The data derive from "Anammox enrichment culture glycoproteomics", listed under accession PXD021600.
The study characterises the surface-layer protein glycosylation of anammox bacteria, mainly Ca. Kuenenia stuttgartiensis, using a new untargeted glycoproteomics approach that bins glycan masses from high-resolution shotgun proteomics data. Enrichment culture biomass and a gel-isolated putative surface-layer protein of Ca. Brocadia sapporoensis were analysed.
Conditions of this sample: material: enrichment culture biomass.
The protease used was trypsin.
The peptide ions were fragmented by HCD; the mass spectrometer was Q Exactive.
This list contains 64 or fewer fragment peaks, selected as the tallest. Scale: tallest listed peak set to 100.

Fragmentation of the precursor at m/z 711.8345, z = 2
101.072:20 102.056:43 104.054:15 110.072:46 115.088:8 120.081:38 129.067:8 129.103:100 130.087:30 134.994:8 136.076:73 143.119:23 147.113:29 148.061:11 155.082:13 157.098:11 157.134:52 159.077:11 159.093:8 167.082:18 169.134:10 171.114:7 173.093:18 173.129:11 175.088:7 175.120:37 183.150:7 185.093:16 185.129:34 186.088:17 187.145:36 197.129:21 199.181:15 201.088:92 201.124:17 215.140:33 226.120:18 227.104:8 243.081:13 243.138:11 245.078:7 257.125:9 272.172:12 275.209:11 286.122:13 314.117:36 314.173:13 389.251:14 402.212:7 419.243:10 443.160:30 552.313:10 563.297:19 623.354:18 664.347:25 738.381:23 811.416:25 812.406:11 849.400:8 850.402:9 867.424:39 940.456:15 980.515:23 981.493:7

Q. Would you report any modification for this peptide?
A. Yes. Modification(s): cyclisation to pyroglutamate on the N-terminus.

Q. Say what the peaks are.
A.
  147.113 y1+
  275.209 y2+
  389.251 y3+
  552.313 y4+
  623.354 y5+
  738.381 y6+
  867.424 y7+
  980.515 y8+
  243.081 b2+
  314.117 b3+
  443.160 b4+
  129.103 y1-H2O+
  130.087 y1-NH3+
  850.402 y7-NH3+
  286.122 a3+
  314.173 int(AEI)
  101.072 immonium Q
  102.056 immonium E
  104.054 immonium M
  136.076 immonium Y

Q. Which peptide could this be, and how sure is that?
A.
1. [Gln->pyro-Glu]-QMAEIEDAYNKK (prob. 0.99)

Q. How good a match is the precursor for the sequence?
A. The calculated m/z equals 711.8321; accordingly, the error equals +3.3 ppm.

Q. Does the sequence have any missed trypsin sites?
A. The peptide has 1, after K11.